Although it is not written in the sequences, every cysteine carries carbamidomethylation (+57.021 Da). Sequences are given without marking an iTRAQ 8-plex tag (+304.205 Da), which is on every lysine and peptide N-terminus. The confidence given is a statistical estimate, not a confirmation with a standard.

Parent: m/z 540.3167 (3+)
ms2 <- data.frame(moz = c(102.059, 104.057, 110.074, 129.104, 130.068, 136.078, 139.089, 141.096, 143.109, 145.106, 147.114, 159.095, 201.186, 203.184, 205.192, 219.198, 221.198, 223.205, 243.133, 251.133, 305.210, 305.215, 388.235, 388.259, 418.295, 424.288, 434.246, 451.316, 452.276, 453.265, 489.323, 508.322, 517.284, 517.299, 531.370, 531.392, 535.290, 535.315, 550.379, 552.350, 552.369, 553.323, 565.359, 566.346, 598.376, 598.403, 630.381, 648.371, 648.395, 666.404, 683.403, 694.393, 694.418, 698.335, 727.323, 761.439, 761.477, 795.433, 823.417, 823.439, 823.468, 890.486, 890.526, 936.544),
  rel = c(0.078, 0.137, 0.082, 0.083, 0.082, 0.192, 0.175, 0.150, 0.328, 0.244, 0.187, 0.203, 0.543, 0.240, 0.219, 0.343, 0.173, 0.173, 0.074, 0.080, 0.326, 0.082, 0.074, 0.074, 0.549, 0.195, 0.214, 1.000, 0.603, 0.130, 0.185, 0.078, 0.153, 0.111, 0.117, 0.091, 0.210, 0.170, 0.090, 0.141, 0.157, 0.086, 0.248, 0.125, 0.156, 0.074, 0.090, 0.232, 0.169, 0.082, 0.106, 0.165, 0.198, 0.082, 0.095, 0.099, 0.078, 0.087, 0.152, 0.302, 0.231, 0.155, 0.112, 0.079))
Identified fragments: [(451.316, "y1"), (552.369, "y2"), (683.403, "y3"), (452.276, "b1"), (565.359, "b2"), (694.418, "b3"), (823.439, "b4"), (936.544, "b5"), (424.288, "a1"), (666.404, "a3"), (305.210, "tag ion")]
Match: FLEEIMTK
P(correct): 0.90
Close rivals: none
PTMs: only the fixed ones
Formula: C60[13C]14H123N15[15N]2O20S
Precursor mass error: +1.3 ppm
Backbone bonds with an ion: 7 of 7
Protein: Inosine-5'-monophosphate dehydrogenase (IMPDH2, A0ABI8ASS7)
Residues whose order the peaks leave open: none

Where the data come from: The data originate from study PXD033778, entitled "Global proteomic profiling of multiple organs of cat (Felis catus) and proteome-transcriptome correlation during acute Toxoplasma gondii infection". The sample under study is from Felis catus. Recorded for this sample: time: 7 days post-infection. Cleavage enzyme: trypsin. What were the spectra measured on? TripleTOF 5600.